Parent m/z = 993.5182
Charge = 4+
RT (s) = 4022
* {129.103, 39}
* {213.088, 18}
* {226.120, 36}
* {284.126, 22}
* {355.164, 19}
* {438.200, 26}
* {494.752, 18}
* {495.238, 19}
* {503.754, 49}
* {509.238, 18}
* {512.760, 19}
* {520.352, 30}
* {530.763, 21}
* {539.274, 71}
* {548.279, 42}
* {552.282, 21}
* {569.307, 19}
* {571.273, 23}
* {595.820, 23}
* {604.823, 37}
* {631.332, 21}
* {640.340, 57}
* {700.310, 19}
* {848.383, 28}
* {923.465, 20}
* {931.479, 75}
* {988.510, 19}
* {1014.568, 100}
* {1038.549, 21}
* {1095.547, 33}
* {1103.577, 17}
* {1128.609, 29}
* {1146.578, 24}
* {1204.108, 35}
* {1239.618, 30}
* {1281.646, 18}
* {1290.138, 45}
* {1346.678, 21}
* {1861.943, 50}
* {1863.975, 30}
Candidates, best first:
* QSKPQPDAATALAITADSETLPESEKYNPGPQDFLLK, probability 90%
Chemical formula: C175H276N44O61; Theoretical neutral mass: 3969.9848 Da; Mass error: +14.8 ppm; Share of listed intensity explained: 86%; Cleavages seen: 16 of 36; From protein: DNA repair endonuclease XPF (ERCC4, Q92889); Protein positions: 818-854; Species: Homo sapiens; Order taken from the database: S2-Q5, P6-A9, S18-E19, T20-L21, P22-Y27, P29-D33, F34-K37
Peak labels: y1-H2O (129.103) | PD internal (213.088) | PQ internal (226.120) | PDA internal (284.126) | PDAA internal (355.164) | PQPD internal (438.200) | b10-H2O++ (503.754) | PQPDA internal (509.238) | b10++ (512.760) | y4 (520.352) | b11-H2O++ (539.274) | b11++ (548.279) | b5-NH3 (552.282) | b5 (569.307) | PESEK internal (571.273) | b12-H2O++ (595.820) | b12++ (604.823) | b13-H2O++ (631.332) | b13++ (640.340) | b9 (923.465) | y16++ (931.479) | y9 (1014.568) | y18++ (1038.549) | b11 (1095.547) | y10 (1128.609) | y20++ (1146.578) | y21++ (1204.108) | y22++ (1239.618) | y36+++ (1281.646) | y23++ (1290.138) | y24++ (1346.678) | y16 (1861.943)

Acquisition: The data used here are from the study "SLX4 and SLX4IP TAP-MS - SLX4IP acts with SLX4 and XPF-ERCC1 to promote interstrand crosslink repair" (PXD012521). The sample originates from Homo sapiens. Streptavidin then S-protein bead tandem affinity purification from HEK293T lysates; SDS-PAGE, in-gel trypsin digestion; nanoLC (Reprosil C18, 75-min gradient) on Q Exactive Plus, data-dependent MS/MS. Recorded for this sample: strain: HEK293T; material: cells; treatment: untreated; extract: tandem affinity purification (streptavidin and S-protein beads). The peptides come from proteins digested with trypsin. Ion dissociation was performed by HCD.